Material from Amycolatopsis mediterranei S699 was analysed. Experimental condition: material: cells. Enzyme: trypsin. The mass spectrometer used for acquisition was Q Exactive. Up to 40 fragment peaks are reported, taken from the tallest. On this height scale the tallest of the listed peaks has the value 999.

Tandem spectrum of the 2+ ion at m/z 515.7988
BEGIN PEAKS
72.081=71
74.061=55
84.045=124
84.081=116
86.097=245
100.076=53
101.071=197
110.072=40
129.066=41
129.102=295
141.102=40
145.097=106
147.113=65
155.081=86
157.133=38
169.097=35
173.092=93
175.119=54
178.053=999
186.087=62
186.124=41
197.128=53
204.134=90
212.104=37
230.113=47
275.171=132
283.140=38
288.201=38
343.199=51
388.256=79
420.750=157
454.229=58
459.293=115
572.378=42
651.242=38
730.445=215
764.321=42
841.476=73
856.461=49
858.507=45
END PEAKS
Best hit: ATQGTIAIAGK, 0.99
Mods: none
Molecular formula: C44H79N13O15
Theoretical neutral mass: 1029.5819 Da
Share of listed intensity explained: 58%
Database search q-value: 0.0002
Protein's organism: Amycolatopsis mediterranei
Precursor neutral mass: 1029.583 Da
Order taken from the database: A1-T2, G4-T5
Peaks accounted for: Imm-T (74.061) | Imm-Q-NH3 (84.045) | Imm-K-NH3 (84.081) | Imm-L/I (86.097) | Imm-Q (101.071) | y1-H2O (129.102) | a2 (145.097) | y1 (147.113) | b2-H2O (155.081) | b2 (173.092) | y2-H2O (186.124) | y2 (204.134) | y3 (275.171) | b3-H2O (283.140) | int. GTIA (343.199) | y4 (388.256) | y9-H2O²⁺ (420.750) | y5 (459.293) | y6 (572.378) | y8 (730.445) | y9-NH3 (841.476) | y9 (858.507)